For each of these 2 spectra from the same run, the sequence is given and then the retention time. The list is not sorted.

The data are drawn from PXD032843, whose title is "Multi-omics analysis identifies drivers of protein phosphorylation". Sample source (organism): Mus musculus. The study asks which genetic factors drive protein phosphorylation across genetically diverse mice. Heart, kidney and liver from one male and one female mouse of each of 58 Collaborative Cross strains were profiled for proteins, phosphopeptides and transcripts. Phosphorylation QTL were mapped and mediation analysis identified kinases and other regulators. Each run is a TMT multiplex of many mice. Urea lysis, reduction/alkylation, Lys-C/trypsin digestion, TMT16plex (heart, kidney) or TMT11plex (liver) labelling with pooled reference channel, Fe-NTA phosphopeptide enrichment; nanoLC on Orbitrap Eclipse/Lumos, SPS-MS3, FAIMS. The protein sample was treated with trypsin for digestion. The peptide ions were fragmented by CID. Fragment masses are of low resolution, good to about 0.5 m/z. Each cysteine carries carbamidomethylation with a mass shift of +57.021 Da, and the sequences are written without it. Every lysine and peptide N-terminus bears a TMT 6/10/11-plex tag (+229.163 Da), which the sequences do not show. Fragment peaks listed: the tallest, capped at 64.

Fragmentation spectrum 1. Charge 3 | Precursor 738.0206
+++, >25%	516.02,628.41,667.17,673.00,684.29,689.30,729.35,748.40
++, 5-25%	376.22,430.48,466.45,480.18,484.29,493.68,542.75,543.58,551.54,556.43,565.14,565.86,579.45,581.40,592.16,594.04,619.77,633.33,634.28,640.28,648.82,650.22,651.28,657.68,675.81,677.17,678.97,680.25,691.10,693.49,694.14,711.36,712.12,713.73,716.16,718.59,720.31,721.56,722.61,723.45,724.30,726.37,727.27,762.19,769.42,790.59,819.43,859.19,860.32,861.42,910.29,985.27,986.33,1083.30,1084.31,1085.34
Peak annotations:
376.22,y1 +K
633.33,y4 +GSL
1083.30,y8
684.29,y11 2+ +NAV
581.40,b3 +DVH
748.40,b4 +S(ph)
480.18,b6 2+ +PN
565.14,b8 2+ +AV
594.04,b9 2+ +G
790.59,b12 2+ +S(ph)PE
650.22,b4-H3PO4
628.41,b10-H3PO4 2+
720.31,a4
516.02,b7 2+ or b8-H3PO4 2+
677.17,b10 2+ or b11-H3PO4 2+
651.28,b4-H3PO4 iso1
Best hit: DVHS(ph)PNAVGS(ph)PEGSLK
Estimated confidence: 99%
RT (min): 53.9

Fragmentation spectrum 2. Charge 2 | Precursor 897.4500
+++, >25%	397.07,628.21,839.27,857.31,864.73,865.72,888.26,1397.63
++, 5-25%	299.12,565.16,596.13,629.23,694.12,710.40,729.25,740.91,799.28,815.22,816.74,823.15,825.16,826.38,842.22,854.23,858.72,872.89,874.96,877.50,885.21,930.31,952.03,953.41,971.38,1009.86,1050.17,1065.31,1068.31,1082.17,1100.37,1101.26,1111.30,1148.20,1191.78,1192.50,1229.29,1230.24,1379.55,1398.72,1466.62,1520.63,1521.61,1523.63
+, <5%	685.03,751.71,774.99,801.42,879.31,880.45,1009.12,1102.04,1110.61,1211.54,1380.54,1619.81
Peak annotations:
628.21,y6
729.25,y7 +T
842.22,y8 +L
971.38,y9 +E
1100.37,y10 +E
1397.63,y13 +PAE
397.07,b1 +S(ph)
565.16,b3 +PA
694.12,b4 +E
823.15,b5 +E
1065.31,b7 +EL
1520.63,b12
1619.81,b13 +V
953.41,y9-H2O
1211.54,y11-H2O
1379.55,y13-H2O
596.13,b4-H3PO4
854.23,b6-H3PO4
1068.31,b8-H3PO4
1521.61,b13-H3PO4
888.26,parent-H2O 2+
629.23,y6 iso1
1101.26,y10 iso1
1398.72,y13 iso1
Best hit: S(ph)PAEEELTPSAVVR
Estimated confidence: 99%
RT (min): 75.1